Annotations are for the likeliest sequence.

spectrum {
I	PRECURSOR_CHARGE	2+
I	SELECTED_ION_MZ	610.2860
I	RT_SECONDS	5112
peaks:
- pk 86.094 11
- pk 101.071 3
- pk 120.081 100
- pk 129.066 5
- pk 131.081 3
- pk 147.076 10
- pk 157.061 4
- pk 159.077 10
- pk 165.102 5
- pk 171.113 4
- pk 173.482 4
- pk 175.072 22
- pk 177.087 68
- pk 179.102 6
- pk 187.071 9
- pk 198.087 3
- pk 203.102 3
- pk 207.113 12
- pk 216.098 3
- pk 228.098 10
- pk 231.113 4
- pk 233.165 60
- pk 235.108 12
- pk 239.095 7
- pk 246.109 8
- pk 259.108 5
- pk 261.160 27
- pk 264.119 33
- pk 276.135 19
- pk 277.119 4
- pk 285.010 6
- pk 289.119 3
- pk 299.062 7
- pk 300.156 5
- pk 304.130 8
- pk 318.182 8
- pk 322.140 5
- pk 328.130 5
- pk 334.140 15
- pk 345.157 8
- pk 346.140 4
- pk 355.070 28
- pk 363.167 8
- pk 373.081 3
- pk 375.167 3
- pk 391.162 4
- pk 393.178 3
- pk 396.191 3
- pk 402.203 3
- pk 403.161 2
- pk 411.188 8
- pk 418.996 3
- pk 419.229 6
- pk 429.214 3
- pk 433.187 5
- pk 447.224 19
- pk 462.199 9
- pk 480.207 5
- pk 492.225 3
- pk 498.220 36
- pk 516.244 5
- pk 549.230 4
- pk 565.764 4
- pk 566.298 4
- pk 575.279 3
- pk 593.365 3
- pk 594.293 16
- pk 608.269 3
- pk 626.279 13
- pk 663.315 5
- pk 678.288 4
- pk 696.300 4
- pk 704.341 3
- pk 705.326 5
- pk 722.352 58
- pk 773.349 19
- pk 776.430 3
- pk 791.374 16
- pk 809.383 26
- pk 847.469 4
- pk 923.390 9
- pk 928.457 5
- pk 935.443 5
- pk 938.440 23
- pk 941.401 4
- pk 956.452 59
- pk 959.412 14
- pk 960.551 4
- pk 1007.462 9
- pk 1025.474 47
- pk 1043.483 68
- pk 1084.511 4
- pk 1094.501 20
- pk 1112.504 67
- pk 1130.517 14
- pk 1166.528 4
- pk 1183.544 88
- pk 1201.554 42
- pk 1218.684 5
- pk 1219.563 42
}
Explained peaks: 177.087 = y2; 264.119 = y3; 411.188 = y4; 498.220 = y5; 626.279 = y6; 773.349 = y7; 959.412 = y9; 261.160 = b2; 318.182 = b3; 447.224 = b4; 594.293 = b5; 722.352 = b6; 809.383 = b7; 956.452 = b8; 1043.483 = b9; 1130.517 = b10; 159.077 = y2-H2O; 246.109 = y3-H2O; 393.178 = y4-H2O; 480.207 = y5-H2O; 608.269 = y6-H2O; 941.401 = y9-H2O; 429.214 = b4-H2O; 704.341 = b6-H2O; 705.326 = b6-NH3; 791.374 = b7-H2O; 938.440 = b8-H2O; 1025.474 = b9-H2O; 1112.504 = b10-H2O; 233.165 = a2; 419.229 = a4; 566.298 = a5; 928.457 = a8; 1219.563 = p; 147.076 = int(SS-CO); 157.061 = int(SS-H2O); 171.113 = int(IG); 175.072 = int(SS); 187.071 = int(GE); 198.087 = int(QS-H2O); 207.113 = int(SF-CO); 216.098 = int(QS); 235.108 = int(SF); 259.108 = int(EF-H2O); 276.135 = int(FQ); 277.119 = int(EF); 300.156 = int(IGE); 304.130 = int(SFS-H2O); 322.140 = int(SFS); 334.140 = int(GEF); 345.157 = int(FQS-H2O); 363.167 = int(FQS); 462.199 = int(GEFQ); 101.071 = Imm-Q; 120.081 = Imm-F
Peptide: FIGEFQSFSSA (99%)
Mods: none
Theoretical neutral mass: 1218.5557 Da
Error: +1.4 ppm
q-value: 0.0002
Organism: Homo sapiens
Neutral mass: 1218.557 Da
Residues whose order the peaks leave open: F1-I2

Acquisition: Organism: Homo sapiens. Sample conditions: run type: fraction series; strain: SK-N-MC expressing HLA-A*02:01; material: cells; health: Ewing sarcoma; treatment: untreated; extract: HLA class I peptides (bb7.2 immunoprecipitation); fraction: 4. Data were acquired on peptides that had not been treated with a protease. The experiment used Orbitrap Fusion as its mass spectrometer.